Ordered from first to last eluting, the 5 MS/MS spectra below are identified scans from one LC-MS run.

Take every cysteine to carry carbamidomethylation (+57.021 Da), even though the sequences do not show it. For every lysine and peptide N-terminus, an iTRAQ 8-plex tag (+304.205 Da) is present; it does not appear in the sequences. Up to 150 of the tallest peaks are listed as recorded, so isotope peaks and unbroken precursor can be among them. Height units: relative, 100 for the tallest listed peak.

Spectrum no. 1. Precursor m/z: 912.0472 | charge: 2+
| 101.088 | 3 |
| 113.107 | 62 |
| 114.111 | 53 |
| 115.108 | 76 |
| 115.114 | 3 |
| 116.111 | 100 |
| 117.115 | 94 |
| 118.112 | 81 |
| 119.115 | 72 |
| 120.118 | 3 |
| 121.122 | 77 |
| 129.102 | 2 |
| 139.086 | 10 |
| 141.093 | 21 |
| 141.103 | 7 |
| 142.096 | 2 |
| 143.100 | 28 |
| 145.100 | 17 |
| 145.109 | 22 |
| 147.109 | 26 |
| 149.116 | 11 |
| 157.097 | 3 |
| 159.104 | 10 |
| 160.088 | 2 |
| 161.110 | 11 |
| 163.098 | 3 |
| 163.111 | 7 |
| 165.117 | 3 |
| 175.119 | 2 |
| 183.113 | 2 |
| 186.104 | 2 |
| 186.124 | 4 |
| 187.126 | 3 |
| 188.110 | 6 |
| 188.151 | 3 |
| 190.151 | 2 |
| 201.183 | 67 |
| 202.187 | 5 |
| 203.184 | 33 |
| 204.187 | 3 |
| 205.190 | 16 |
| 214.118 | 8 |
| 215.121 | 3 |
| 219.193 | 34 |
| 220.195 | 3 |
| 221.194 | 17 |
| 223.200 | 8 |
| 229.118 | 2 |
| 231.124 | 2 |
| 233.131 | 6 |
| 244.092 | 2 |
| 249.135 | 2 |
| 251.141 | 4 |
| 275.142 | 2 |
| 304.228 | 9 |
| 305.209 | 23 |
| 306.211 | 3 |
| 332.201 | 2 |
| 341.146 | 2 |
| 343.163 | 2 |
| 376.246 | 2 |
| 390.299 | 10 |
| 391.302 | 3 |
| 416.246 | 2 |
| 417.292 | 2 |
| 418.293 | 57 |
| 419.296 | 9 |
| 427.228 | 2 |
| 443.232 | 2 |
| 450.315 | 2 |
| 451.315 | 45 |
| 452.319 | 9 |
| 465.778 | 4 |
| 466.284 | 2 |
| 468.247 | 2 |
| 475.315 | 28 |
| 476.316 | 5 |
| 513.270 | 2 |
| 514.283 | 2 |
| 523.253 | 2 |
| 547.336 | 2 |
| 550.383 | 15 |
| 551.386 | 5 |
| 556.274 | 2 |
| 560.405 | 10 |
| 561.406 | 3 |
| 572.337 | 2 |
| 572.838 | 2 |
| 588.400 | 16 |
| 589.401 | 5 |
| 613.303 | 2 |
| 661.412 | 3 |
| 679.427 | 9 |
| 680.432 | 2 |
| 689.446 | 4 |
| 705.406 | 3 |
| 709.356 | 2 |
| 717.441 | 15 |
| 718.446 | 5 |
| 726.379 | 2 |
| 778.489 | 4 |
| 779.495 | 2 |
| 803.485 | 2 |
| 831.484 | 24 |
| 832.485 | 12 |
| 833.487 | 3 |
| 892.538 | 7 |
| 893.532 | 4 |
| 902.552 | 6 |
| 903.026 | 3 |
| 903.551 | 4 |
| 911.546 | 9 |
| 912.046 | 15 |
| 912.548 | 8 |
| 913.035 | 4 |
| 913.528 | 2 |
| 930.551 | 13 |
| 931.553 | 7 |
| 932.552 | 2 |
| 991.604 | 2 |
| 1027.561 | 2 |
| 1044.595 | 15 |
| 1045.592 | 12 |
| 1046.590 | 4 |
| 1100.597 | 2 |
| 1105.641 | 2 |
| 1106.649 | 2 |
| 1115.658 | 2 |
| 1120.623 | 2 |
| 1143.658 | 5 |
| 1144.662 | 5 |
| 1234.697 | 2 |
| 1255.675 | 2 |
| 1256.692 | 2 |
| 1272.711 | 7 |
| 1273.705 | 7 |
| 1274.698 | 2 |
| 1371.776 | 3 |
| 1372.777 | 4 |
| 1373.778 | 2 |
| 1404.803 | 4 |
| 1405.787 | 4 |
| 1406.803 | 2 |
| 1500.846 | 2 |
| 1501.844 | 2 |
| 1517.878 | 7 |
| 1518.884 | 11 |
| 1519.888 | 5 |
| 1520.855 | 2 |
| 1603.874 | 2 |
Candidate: LGLENVNVEVK selected as M+1, firm, 99%
Modifications: only the fixed ones; Taxon: Microcystis aeruginosa; Neutral mass: 1822.080 Da (M+1 peak)
Peak assignments: 113.107 -> reporter ion; 114.111 -> reporter ion; 115.108 -> reporter ion; 115.114 -> reporter ion; 116.111 -> reporter ion; 117.115 -> reporter ion; 118.112 -> reporter ion; 119.115 -> reporter ion; 120.118 -> reporter ion; 121.122 -> reporter ion; 305.209 -> intact tag; 306.211 -> intact tag isotope; 343.163 -> internal-ENV; 390.299 -> a1; 391.302 -> a1 isotope; 418.293 -> b1; 419.296 -> b1 isotope; 427.228 -> internal-NVNV; 451.315 -> y1; 452.319 -> y1 isotope; 475.315 -> b2; 476.316 -> b2 isotope; 550.383 -> y2; 551.386 -> y2 isotope; 560.405 -> a3; 561.406 -> a3 isotope; 588.400 -> b3; 589.401 -> b3 isotope; 661.412 -> y3-H2O; 679.427 -> y3; 680.432 -> y3 isotope; 689.446 -> a4; 717.441 -> b4; 718.446 -> b4 isotope; 778.489 -> y4; 779.495 -> y4 isotope; 803.485 -> a5; 831.484 -> b5; 832.485 -> b5 isotope; 833.487 -> b5 2nd isotope; 892.538 -> y5; 902.552 -> precursor-H2O^2+; 903.026 -> precursor-NH3^2+; 911.546 -> precursor^2+; 912.046 -> precursor^2+ isotope; 912.548 -> precursor^2+ 2nd isotope; 930.551 -> b6; 931.553 -> b6 isotope; 932.552 -> b6 2nd isotope; 991.604 -> y6; 1027.561 -> b7-NH3; 1044.595 -> b7; 1045.592 -> b7 isotope; 1046.590 -> b7 2nd isotope; 1105.641 -> y7; 1106.649 -> y7 isotope; 1143.658 -> b8; 1144.662 -> b8 isotope; 1234.697 -> y8; 1255.675 -> b9-NH3; 1272.711 -> b9; 1273.705 -> b9 isotope; 1274.698 -> b9 2nd isotope; 1371.776 -> b10; 1372.777 -> b10 isotope; 1373.778 -> b10 2nd isotope; 1404.803 -> y10

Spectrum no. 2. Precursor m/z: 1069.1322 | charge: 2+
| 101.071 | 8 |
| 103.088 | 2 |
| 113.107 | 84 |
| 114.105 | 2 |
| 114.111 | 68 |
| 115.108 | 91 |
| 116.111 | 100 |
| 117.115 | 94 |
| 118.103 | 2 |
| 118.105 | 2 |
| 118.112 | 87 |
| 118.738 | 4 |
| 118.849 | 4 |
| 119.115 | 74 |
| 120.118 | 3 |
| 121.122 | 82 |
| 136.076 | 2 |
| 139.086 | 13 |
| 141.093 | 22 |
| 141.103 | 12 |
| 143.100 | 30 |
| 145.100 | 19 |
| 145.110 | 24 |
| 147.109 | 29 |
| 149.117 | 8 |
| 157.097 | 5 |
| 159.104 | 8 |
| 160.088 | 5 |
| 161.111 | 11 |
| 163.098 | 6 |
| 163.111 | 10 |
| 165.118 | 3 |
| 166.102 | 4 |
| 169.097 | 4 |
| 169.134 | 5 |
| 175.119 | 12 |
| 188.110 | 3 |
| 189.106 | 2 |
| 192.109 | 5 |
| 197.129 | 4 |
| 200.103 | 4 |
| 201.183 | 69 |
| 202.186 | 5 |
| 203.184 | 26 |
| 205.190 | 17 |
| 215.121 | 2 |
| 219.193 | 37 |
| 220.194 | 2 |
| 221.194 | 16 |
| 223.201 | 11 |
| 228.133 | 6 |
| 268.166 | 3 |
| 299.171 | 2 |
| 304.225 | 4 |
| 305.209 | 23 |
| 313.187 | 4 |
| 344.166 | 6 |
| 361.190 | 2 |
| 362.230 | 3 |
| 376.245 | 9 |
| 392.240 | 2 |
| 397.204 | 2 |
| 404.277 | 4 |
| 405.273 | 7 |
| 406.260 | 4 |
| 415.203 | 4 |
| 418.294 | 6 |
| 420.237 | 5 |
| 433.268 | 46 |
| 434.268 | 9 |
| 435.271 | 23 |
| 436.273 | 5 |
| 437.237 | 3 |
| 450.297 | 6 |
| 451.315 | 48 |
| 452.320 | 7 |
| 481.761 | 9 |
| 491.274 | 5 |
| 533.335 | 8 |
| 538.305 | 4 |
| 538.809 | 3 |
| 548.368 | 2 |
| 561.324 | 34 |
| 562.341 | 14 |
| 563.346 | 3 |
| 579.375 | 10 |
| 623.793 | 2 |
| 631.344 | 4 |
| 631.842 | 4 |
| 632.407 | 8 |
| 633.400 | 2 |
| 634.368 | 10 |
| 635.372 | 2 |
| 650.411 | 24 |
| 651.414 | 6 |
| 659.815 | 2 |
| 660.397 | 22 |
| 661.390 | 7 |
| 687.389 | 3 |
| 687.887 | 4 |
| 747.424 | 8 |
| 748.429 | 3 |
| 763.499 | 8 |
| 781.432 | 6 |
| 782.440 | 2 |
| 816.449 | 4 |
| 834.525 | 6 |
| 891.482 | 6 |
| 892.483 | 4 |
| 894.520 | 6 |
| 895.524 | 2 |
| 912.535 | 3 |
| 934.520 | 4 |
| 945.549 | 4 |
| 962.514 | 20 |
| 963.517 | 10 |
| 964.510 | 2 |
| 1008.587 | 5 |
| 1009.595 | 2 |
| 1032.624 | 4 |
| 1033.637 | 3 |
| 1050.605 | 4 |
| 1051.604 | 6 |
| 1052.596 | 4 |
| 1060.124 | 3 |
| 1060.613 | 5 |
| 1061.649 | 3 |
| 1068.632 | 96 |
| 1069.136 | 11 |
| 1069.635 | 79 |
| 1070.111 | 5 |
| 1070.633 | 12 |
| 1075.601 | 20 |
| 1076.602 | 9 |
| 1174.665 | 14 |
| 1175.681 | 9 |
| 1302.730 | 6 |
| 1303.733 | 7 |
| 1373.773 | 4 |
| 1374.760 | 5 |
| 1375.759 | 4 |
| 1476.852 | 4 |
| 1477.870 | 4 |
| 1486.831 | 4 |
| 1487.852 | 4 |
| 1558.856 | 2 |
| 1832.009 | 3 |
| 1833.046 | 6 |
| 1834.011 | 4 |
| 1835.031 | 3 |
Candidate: QQVSSGALVQAIAQK selected as M+1, firm, 99%
Modifications: only the fixed ones; Taxon: Microcystis aeruginosa; Neutral mass: 2136.250 Da (M+1 peak)
Peak assignments: 101.071 -> immonium Q; 113.107 -> reporter ion; 114.105 -> reporter ion; 114.111 -> reporter ion; 115.108 -> reporter ion; 116.111 -> reporter ion; 117.115 -> reporter ion; 118.103 -> reporter ion; 118.105 -> reporter ion; 118.112 -> reporter ion; 119.115 -> reporter ion; 120.118 -> reporter ion; 121.122 -> reporter ion; 299.171 -> internal-VQA; 305.209 -> intact tag; 313.187 -> internal-QAI; 405.273 -> a1; 433.268 -> b1; 434.268 -> b1 isotope; 451.315 -> y1; 452.320 -> y1 isotope; 533.335 -> a2; 561.324 -> b2; 562.341 -> y2-NH3; 563.346 -> y2-NH3 isotope; 579.375 -> y2; 632.407 -> a3; 650.411 -> y3; 651.414 -> y3 isotope; 660.397 -> b3; 747.424 -> b4; 748.429 -> b4 isotope; 763.499 -> y4; 816.449 -> b5-H2O; 834.525 -> y5; 891.482 -> b6; 892.483 -> b6 isotope; 934.520 -> a7; 945.549 -> y6-NH3; 962.514 -> b7; 963.517 -> b7 isotope; 1060.124 -> precursor-NH3^2+; 1061.649 -> y7; 1068.632 -> precursor^2+; 1069.136 -> precursor^2+ isotope; 1075.601 -> b8; 1076.602 -> b8 isotope; 1174.665 -> b9; 1302.730 -> b10; 1303.733 -> b10 isotope; 1373.773 -> b11; 1476.852 -> y12; 1486.831 -> b12

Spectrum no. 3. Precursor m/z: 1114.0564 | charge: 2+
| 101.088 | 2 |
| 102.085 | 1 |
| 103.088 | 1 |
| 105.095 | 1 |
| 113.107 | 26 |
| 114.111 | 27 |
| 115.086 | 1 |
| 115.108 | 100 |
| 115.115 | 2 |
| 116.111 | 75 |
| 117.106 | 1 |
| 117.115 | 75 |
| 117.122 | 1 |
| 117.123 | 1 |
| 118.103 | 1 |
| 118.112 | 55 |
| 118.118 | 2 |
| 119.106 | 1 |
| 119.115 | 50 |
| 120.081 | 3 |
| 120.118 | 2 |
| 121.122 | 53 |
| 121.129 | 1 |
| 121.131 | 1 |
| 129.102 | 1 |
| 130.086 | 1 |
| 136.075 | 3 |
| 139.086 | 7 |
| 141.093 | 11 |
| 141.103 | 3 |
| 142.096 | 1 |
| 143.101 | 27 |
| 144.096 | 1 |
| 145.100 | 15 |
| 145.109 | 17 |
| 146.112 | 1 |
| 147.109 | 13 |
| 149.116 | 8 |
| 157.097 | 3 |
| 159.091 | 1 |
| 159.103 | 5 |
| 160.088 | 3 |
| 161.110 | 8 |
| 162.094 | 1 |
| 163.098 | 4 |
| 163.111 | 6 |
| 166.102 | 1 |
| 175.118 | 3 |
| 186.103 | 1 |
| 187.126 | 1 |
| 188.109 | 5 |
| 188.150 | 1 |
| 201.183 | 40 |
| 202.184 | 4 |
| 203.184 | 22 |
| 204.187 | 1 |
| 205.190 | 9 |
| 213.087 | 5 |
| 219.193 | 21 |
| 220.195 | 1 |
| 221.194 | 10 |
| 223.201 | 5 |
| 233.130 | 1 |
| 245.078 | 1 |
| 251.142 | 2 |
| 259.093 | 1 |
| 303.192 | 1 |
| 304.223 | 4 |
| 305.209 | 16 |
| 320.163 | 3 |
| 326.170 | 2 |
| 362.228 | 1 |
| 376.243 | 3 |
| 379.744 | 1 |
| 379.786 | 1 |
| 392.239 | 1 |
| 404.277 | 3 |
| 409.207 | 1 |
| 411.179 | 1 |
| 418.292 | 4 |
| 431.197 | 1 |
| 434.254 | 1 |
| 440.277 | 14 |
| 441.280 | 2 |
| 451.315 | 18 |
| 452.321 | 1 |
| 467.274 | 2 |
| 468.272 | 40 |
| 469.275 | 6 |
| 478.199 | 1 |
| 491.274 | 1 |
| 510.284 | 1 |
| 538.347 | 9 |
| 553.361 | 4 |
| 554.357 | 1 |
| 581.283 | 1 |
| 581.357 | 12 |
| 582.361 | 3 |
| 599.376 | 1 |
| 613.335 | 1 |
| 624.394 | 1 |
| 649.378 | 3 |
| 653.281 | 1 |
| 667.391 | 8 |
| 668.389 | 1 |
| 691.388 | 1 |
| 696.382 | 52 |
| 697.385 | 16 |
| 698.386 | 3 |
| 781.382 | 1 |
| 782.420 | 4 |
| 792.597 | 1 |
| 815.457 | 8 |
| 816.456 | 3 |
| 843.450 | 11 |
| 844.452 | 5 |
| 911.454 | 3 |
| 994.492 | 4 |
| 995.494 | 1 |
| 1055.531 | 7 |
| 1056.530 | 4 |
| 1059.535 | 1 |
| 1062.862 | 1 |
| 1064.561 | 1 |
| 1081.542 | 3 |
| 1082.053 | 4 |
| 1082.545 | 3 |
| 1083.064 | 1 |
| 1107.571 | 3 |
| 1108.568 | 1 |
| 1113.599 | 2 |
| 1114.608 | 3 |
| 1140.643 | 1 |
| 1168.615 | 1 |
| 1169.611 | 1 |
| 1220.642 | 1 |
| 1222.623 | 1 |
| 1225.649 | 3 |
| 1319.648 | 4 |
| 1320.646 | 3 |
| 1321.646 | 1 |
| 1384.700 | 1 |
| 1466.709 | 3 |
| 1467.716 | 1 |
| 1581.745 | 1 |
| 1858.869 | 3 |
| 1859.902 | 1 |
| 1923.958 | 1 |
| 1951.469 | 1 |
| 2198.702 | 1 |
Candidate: YLDFPDIM[Oxidation]EDESK selected as M+1, firm, 99%
Modifications: oxidation on M8; Taxon: Microcystis aeruginosa; Neutral mass: 2226.098 Da (M+1 peak)
Peak assignments: 113.107 -> reporter ion; 114.111 -> reporter ion; 115.108 -> reporter ion; 115.115 -> reporter ion; 116.111 -> reporter ion; 117.106 -> reporter ion; 117.115 -> reporter ion; 117.122 -> reporter ion; 118.103 -> reporter ion; 118.112 -> reporter ion; 118.118 -> reporter ion; 119.106 -> reporter ion; 119.115 -> reporter ion; 120.118 -> reporter ion; 121.122 -> reporter ion; 136.075 -> immonium Y; 305.209 -> intact tag; 326.170 -> internal-PDI; 440.277 -> a1; 441.280 -> a1 isotope; 451.315 -> y1; 452.321 -> y1 isotope; 468.272 -> b1; 469.275 -> b1 isotope; 538.347 -> y2; 553.361 -> a2; 581.357 -> b2; 582.361 -> b2 isotope; 649.378 -> y3-H2O; 667.391 -> y3; 668.389 -> y3 isotope; 696.382 -> b3; 697.385 -> b3 isotope; 698.386 -> b3 2nd isotope; 782.420 -> y4; 815.457 -> a4; 816.456 -> a4 isotope; 843.450 -> b4; 844.452 -> b4 isotope; 911.454 -> y5; 994.492 -> y6-CH4SO; 995.494 -> y6-CH4SO isotope; 1055.531 -> b6; 1056.530 -> b6 isotope; 1107.571 -> y7-CH4SO; 1108.568 -> y7-CH4SO isotope; 1168.615 -> b7; 1169.611 -> b7 isotope; 1319.648 -> y9-CH4SO; 1320.646 -> y9-CH4SO isotope; 1321.646 -> y9-CH4SO 2nd isotope; 1581.745 -> y11-CH4SO

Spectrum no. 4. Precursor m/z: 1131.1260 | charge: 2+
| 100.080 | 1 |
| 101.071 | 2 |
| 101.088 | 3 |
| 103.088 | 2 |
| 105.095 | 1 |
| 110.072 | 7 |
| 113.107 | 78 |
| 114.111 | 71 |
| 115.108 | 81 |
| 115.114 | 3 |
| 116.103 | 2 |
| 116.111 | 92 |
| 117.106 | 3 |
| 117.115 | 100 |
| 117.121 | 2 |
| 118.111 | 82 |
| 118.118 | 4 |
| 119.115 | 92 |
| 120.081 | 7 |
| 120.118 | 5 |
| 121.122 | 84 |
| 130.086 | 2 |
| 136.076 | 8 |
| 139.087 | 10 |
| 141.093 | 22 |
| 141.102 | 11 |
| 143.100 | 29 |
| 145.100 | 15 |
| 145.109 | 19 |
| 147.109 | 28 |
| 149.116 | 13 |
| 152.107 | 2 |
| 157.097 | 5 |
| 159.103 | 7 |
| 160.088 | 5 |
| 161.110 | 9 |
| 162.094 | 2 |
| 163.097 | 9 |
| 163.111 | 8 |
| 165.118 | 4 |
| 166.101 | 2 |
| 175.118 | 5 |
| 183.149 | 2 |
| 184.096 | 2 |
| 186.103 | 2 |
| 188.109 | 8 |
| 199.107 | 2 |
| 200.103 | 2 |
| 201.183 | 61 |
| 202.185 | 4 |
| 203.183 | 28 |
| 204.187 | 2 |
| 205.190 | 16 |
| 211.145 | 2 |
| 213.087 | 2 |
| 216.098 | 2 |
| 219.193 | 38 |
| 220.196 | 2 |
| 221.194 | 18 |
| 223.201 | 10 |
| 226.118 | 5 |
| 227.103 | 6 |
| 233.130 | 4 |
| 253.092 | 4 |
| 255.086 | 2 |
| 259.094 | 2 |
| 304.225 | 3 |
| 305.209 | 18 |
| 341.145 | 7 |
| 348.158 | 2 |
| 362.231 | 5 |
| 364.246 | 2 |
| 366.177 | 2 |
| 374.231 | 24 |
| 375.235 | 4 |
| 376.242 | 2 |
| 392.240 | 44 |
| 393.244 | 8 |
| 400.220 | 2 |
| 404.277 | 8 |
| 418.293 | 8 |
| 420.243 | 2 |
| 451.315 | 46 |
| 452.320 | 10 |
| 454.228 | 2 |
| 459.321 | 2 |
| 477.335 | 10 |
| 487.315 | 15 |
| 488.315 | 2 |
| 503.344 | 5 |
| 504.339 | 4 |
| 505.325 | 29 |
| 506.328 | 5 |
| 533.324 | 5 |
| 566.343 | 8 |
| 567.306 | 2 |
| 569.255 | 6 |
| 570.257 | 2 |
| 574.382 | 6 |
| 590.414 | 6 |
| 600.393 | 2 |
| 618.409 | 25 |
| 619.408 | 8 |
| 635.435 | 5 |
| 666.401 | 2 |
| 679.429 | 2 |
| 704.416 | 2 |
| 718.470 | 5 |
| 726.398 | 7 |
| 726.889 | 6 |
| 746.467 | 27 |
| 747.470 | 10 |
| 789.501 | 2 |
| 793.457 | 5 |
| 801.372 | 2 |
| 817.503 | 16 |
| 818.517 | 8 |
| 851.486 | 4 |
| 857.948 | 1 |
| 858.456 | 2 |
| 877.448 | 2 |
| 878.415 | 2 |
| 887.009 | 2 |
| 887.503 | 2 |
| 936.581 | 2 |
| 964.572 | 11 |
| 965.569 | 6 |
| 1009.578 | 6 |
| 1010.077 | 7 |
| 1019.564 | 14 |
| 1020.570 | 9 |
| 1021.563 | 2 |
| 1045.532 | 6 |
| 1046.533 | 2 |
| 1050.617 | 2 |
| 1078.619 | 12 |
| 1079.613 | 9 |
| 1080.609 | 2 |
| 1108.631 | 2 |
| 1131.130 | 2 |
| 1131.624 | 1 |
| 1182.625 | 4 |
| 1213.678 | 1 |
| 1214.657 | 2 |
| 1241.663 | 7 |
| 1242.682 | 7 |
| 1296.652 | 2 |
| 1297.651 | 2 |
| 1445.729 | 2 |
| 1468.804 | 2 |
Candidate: SILQAFNYPENLDK selected as M+1, firm, 99%
Modifications: only the fixed ones; Taxon: Microcystis aeruginosa; Neutral mass: 2260.237 Da (M+1 peak)
Peak assignments: 101.071 -> immonium Q; 113.107 -> reporter ion; 114.111 -> reporter ion; 115.108 -> reporter ion; 115.114 -> reporter ion; 116.103 -> reporter ion; 116.111 -> reporter ion; 117.106 -> reporter ion; 117.115 -> reporter ion; 117.121 -> reporter ion; 118.111 -> reporter ion; 118.118 -> reporter ion; 119.115 -> reporter ion; 120.118 -> reporter ion; 121.122 -> reporter ion; 136.076 -> immonium Y; 305.209 -> intact tag; 341.145 -> internal-PEN; 364.246 -> a1; 392.240 -> b1; 393.244 -> b1 isotope; 451.315 -> y1; 452.320 -> y1 isotope; 454.228 -> internal-PENL; 477.335 -> a2; 487.315 -> b2-H2O; 488.315 -> b2-H2O isotope; 505.325 -> b2; 506.328 -> b2 isotope; 566.343 -> y2; 569.255 -> internal-PENLD; 570.257 -> internal-PENLD isotope; 590.414 -> a3; 600.393 -> b3-H2O; 618.409 -> b3; 619.408 -> b3 isotope; 679.429 -> y3; 718.470 -> a4; 746.467 -> b4; 747.470 -> b4 isotope; 793.457 -> y4; 817.503 -> b5; 936.581 -> a6; 964.572 -> b6; 965.569 -> b6 isotope; 1019.564 -> y6; 1020.570 -> y6 isotope; 1050.617 -> a7; 1078.619 -> b7; 1182.625 -> y7; 1213.678 -> a8; 1241.663 -> b8; 1296.652 -> y8; 1297.651 -> y8 isotope

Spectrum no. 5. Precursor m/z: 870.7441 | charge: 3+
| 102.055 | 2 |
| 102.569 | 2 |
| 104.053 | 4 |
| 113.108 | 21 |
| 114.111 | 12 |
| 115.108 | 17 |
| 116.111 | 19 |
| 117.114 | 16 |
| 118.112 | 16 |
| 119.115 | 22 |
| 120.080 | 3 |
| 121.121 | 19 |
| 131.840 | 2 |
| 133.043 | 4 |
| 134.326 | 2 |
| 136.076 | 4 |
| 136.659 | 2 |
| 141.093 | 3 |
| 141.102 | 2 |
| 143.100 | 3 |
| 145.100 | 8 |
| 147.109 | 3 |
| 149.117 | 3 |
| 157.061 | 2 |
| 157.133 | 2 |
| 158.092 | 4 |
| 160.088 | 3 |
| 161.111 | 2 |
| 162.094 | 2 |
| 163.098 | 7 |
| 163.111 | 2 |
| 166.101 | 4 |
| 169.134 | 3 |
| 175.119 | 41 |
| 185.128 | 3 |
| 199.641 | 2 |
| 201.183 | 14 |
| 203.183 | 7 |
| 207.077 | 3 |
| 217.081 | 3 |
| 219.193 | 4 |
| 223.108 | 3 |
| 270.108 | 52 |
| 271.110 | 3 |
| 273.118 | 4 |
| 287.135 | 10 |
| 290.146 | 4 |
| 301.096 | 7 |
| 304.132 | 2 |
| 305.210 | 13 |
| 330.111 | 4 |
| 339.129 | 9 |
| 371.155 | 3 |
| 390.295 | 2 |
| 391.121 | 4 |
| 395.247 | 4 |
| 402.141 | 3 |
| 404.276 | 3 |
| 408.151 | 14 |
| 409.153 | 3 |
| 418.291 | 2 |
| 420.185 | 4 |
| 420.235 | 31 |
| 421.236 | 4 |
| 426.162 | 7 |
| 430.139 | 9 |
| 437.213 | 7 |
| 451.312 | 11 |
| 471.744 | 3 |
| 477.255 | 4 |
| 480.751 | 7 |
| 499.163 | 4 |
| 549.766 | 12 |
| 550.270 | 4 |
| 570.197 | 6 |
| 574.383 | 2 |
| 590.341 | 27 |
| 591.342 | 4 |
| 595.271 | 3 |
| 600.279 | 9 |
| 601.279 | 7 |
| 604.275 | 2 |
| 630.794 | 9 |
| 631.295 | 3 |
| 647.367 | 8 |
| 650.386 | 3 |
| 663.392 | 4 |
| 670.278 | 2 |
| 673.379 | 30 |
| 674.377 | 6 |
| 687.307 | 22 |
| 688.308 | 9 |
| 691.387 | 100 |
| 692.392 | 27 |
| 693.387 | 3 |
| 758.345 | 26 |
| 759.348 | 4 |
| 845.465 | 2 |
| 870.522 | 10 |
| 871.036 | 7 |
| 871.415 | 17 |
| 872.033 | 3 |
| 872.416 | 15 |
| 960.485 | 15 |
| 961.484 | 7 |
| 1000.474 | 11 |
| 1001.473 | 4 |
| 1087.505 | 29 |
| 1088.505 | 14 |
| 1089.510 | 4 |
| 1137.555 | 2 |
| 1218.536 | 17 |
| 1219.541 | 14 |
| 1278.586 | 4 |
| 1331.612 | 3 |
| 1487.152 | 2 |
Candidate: N[Deamidated]GITPGDCSALMSEIASYFDR selected as M+1, good, 90%
Modifications: deamidation on N1; Taxon: Microcystis aeruginosa; Neutral mass: 2609.210 Da (M+1 peak)
Peak assignments: 102.055 -> immonium E; 104.053 -> immonium M; 113.108 -> reporter ion; 114.111 -> reporter ion; 115.108 -> reporter ion; 116.111 -> reporter ion; 117.114 -> reporter ion; 118.112 -> reporter ion; 119.115 -> reporter ion; 121.121 -> reporter ion; 133.043 -> immonium C(cam); 136.076 -> immonium Y; 157.133 -> internal-AL-CO; 158.092 -> y1-NH3; 175.119 -> y1; 185.128 -> internal-AL; 217.081 -> internal-SE; 270.108 -> internal-PGD; 271.110 -> internal-PGD isotope; 273.118 -> y2-NH3; 290.146 -> y2; 305.210 -> intact tag; 371.155 -> y6-NH3^2+; 420.185 -> y3-NH3; 420.235 -> b1; 421.236 -> b1 isotope; 426.162 -> internal-YFD; 430.139 -> internal-PGDC; 437.213 -> y3; 477.255 -> b2; 590.341 -> b3; 591.342 -> b3 isotope; 600.279 -> y4; 601.279 -> y4 isotope; 663.392 -> a4; 670.278 -> y5-NH3; 673.379 -> b4-H2O; 674.377 -> b4-H2O isotope; 687.307 -> y5; 688.308 -> y5 isotope; 691.387 -> b4; 692.392 -> b4 isotope; 758.345 -> y6; 759.348 -> y6 isotope; 845.465 -> b6; 960.485 -> b7; 961.484 -> b7 isotope; 1000.474 -> y8; 1001.473 -> y8 isotope; 1087.505 -> y9; 1088.505 -> y9 isotope; 1089.510 -> y9 2nd isotope; 1218.536 -> y10; 1219.541 -> y10 isotope; 1278.586 -> b10; 1331.612 -> y11

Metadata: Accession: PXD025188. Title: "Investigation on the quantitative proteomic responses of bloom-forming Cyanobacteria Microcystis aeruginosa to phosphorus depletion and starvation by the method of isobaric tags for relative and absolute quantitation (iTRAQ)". The sample derives from Microcystis aeruginosa. Cells ground in liquid nitrogen, TCA/acetone precipitation, SDT lysis, FASP trypsin digestion, 8-plex iTRAQ labelling, pooled, SCX fractionation into 15 fractions, C18 nanoLC-MS/MS (60 min) on Q Exactive, positive mode, top-10 HCD. Experimental condition: strain: FACHB-905; material: cells; medium: BG-11 with varied phosphorus; time: 7 days; mixed conditions: phosphorus 5.4 mg/L (2 replicates), 0.054 mg/L (3 replicates), 0 mg/L (3 replicates); fraction: SCX fraction 5. The digest was prepared with trypsin. Measured on Q Exactive HF (HCD).